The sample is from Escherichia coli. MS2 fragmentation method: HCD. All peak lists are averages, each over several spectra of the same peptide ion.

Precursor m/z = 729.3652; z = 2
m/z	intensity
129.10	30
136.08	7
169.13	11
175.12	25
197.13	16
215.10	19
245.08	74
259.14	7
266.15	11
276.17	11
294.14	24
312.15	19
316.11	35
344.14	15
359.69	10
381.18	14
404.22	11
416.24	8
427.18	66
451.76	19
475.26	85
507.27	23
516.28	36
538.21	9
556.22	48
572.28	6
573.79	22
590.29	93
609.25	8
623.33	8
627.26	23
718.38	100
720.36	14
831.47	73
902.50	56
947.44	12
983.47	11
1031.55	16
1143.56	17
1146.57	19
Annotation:
y1	175.12
int(VD)	215.10
int(DE)	245.08
y2-NH3	259.14
y2	276.17
b3-H2O	294.14
b3	312.15
int(DEA)	316.11
int(VDE)	344.14
y6++	359.69
y3	404.22
y7++	416.24
b4	427.18
y8++	451.76
y4	475.26
y9-H2O++	507.27
y9++	516.28
b5-H2O	538.21
b5	556.22
y5-H2O	572.28
y10++	573.79
y5	590.29
b6-H2O	609.25
y11++	623.33
b6	627.26
y6	718.38
precursor-H2O++	720.36
y7	831.47
y8	902.50
b9	983.47
y9	1031.55
y10	1146.57
Possible peptides:
1. Q(-17.03)TVDEALKDAQTR [99%]
Stretches of unproven order: Q1-T2